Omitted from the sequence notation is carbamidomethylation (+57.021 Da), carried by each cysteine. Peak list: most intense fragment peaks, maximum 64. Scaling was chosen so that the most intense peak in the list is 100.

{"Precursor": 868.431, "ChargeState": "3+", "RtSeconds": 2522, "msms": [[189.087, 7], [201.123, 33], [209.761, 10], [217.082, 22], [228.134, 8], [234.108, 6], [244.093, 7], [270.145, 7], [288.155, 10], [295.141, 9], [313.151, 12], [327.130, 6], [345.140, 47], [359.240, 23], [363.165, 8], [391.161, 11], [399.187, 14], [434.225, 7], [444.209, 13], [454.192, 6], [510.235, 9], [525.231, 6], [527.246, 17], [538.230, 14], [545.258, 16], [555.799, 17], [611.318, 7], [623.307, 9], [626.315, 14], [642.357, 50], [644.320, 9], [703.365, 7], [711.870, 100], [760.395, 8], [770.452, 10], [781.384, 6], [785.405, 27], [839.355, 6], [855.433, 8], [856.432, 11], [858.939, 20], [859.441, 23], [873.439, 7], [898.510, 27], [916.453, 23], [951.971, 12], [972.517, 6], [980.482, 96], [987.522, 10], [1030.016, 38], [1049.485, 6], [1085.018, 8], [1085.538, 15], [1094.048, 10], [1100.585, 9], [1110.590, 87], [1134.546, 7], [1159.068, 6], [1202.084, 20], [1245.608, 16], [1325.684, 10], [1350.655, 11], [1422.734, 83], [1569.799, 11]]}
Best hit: TVSEQVGADFFPSQPDQKPADIAR, 0.99
Modified residues: none | Theoretical neutral mass: 2602.2663 Da | Explained intensity: 83% | Backbone bonds with an ion: 16 of 23 | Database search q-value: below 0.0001 | Taxon: Cupriavidus necator
Marked peaks:
int. SE-CO: 189.087
b2: 201.123
int. SE: 217.082
int. QV: 228.134
int. DQ: 244.093
b3-H2O: 270.145
b3: 288.155
int. PSQ-H2O: 295.141
int. PSQ: 313.151
int. SEQ-H2O: 327.130
int. SEQ: 345.140
y3: 359.240
int. GADF: 391.161
b4-H2O: 399.187
int. VSEQ: 444.209
int. PSQPD: 525.231
b5-H2O: 527.246
b5: 545.258
y10^2: 555.799
y11-NH3^2: 611.318
b6-H2O: 626.315
y6: 642.357
b6: 644.320
y13^2: 711.870
y7: 770.452
y14^2: 785.405
y15^2: 858.939
y15^2 iso1: 859.441
y8: 898.510
y16^2: 916.453
y17^2: 951.971
y18^2: 980.482
y19^2: 1030.016
y20-NH3^2: 1085.538
y20^2: 1094.048
y10: 1110.590
y22^2: 1202.084
y12: 1325.684
y13: 1422.734
y14: 1569.799

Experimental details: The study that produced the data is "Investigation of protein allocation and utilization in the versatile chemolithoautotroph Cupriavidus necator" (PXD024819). The sample was taken from Cupriavidus necator H16. The sample: strain: H16 (DSM 428); genome: GCA_000009285.2; material: whole cells; setting: chemostat steady state; medium: minimal medium, ammonium limitation (fructose carbon source); dilution rate: 0.25 per hour. Cleaved with trypsin. Measured on Q Exactive HF (HCD).